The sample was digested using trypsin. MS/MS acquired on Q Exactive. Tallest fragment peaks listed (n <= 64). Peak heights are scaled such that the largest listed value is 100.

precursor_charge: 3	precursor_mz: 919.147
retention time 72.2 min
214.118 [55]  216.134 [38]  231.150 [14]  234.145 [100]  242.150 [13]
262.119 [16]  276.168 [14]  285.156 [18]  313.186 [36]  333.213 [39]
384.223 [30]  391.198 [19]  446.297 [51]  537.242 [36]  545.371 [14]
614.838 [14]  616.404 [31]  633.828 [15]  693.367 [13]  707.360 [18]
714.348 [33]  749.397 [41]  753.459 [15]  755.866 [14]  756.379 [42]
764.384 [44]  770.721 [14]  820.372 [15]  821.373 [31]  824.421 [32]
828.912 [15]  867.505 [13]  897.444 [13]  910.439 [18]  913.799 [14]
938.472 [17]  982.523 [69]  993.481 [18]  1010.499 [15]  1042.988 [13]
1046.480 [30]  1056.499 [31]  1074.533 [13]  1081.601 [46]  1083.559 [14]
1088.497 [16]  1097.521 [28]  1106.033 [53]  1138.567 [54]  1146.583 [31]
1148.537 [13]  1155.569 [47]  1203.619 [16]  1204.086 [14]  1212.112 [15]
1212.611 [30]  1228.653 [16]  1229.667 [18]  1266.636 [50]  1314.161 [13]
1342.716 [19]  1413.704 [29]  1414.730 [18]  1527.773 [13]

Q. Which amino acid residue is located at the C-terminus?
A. Lysine (K)

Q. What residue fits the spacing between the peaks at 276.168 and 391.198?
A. The match is aspartate (D): gap 115.030, residue mass 115.027.

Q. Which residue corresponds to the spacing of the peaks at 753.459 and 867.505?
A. Subtraction gives 114.046, which matches the residue mass of asparagine (N) (114.043).

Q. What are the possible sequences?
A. KFDIYRDVTQFNFVDNHAVLVSK, probability 99%

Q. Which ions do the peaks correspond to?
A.
| m/z | ion |
|---|---|
| 234.15 | y2 +SK |
| 333.21 | y3 +V |
| 446.30 | y4 +L |
| 545.37 | y5 +V |
| 616.40 | y6 +A |
| 753.46 | y7 +H |
| 867.51 | y8 +N |
| 982.52 | y9 +D |
| 1081.60 | y10 +V |
| 614.84 | y11++ +F |
| 1342.72 | y12 +N |
| 1314.16 | y22++ |
| 276.17 | b2 +KF |
| 391.20 | b3 +D |
| 938.47 | b7 |
| 1266.64 | b10 +VTQ |
| 633.83 | b10++ |
| 1413.70 | b11 +F |
| 707.36 | b11++ |
| 1527.77 | b12 +N |
| 764.38 | b12++ |
| 1106.03 | b18++ |
| 1155.57 | b19++ +V |
| 1212.11 | b20++ +L |
| 216.13 | y2-H2O |
| 755.87 | b12-NH3++ |
| 828.91 | b13-H2O++ |
| 993.48 | b16-NH3++ |
| 1097.52 | b18-NH3++ |
| 262.12 | int(FN) |
| 537.24 | int(QFNF) |
| 1212.61 | b20++ isotope |

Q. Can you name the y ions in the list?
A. y2, y3, y4, y5, y6, y7, y8, y9, y10, y11, y12 and y22.